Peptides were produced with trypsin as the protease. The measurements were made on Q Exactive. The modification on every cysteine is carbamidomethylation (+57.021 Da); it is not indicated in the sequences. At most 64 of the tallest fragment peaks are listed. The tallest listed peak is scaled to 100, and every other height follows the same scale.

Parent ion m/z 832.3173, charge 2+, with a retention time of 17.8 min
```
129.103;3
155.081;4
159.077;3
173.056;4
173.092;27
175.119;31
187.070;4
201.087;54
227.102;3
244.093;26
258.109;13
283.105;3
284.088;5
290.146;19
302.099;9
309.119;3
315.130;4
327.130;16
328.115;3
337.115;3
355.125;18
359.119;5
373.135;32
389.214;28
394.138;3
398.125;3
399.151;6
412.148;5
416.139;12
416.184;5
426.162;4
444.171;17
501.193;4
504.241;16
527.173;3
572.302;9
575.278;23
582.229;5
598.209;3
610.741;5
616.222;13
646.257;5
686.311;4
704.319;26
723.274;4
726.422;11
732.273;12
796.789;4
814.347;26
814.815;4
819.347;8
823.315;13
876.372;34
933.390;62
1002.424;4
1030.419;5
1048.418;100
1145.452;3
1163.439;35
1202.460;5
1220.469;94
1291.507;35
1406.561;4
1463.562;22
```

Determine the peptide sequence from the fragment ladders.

For the precursor at m/z 832.3173 in charge state 2+, the neutral mass is 1662.620 Da.

We read the y series from the C-terminus, starting from water plus a proton (19.018):
y1 175.119: +156.101 = R
y2 290.146: +115.027 = D
y3 389.214: +99.068 = V
y4 504.241: +115.027 = D
y5 575.278: +71.037 = A
y6 704.319: +129.041 = E
y7 819.347: +115.028 = D
y8 876.372: +57.025 = G
y9 933.390: +57.018 = G
y10 1048.418: +115.028 = D
y11 1163.439: +115.021 = D
y12 1220.469: +57.030 = G
y13 1291.507: +71.038 = A
y15 1463.562: +172.055 = a gap that may be D + G (this step gives no order)
Remainder from the last y ion to MH+: 200.07 = a gap that may be A + E (this step gives no order)

The b-ion series, read from the N-terminus, with a start of 1.007 (one proton):
b2 201.087: +200.080 = a gap that may be A + E (this step gives no order)
b3 258.109: +57.022 = G
b4 373.135: +115.026 = D
b5 444.171: +71.036 = A
b6 501.193: +57.022 = G
b7 616.222: +115.029 = D

Combined: [200.080]GDAGDDGGDEADVDR. These steps give only the mass of each gap.

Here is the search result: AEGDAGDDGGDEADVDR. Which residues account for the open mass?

Gap 200.080 -> AE (200.080)
The peptide's calculated mass is 1662.624 Da.

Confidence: 0.99
Fragment annotation: 159.077: internal-EG-28, 173.056: internal-GD, 173.092: a(2), 175.119: y(1), 187.070: internal-EG, 201.087: b(2), 244.093: internal-GDA, 258.109: b(3), 284.088: internal-EGD-18, 290.146: y(2), 302.099: internal-EGD, 355.125: b(4)-18, 359.119: internal-DAGD, 373.135: b(4), 389.214: y(3), 426.162: b(5)-18, 444.171: b(5), 501.193: b(6), 504.241: y(4), 575.278: y(5), 582.229: y(11)^2+, 598.209: b(7)-18, 610.741: y(12)^2+, 616.222: b(7), 646.257: y(13)^2+, 686.311: y(6)-18, 704.319: y(6), 723.274: y(15)-18^2+, 732.273: y(15)^2+, 819.347: y(7), 823.315: prec-18^2+, 876.372: y(8), 933.390: y(9), 1030.419: y(10)-18, 1048.418: y(10), 1163.439: y(11), 1202.460: y(12)-18, 1220.469: y(12), 1291.507: y(13), 1463.562: y(15)